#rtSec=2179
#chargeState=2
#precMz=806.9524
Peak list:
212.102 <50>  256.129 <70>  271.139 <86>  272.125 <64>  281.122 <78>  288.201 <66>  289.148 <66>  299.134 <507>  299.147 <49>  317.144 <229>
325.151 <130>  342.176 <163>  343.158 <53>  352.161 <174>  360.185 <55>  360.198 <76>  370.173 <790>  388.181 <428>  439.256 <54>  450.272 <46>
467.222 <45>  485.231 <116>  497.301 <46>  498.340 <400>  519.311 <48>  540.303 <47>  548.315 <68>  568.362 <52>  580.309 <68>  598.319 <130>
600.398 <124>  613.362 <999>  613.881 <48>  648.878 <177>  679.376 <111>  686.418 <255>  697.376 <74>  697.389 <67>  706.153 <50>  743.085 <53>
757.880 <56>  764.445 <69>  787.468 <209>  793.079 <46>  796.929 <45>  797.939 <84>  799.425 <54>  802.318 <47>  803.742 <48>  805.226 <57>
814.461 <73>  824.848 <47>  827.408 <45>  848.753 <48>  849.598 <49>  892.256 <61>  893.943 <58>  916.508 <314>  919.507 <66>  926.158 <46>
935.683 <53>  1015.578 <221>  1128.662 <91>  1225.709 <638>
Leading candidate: SAASAPLVETSTPLRL 99%
Modifications: none; Error: +4.4 ppm; Backbone bonds with an ion: 9 of 15; Source protein: ProSAAS (Pcsk1n, Q9QXV0); Species: Mus musculus
Assigned peaks: 613.362 y11²⁺, 370.173 b5-H2O, 1225.709 y11, 299.134 b4-H2O, 388.181 b5, 498.340 y4, 916.508 y8, 686.418 y6, 317.144 b4, 1015.578 y9, 787.468 y7, 648.878 y12²⁺, 598.319 b7, 485.231 b6, 679.376 b8-H2O, 1128.662 y10, 797.939 parent-H2O²⁺, 256.129 internal SAP, 580.309 b7-H2O, 697.389 b8, 289.148 a4, 288.201 y2, 360.185 a5, 439.256 internal PLVE, 212.102 b3-H2O, 540.303 internal PLVET, 467.222 b6-H2O

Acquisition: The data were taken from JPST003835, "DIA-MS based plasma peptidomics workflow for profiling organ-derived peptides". In terms of species, the sample is from Mus musculus. The sample: material: cerebellum; extract: endogenous peptide extract. No protease step here; the peptides were measured undigested. What were the spectra measured on? timsTOF HT.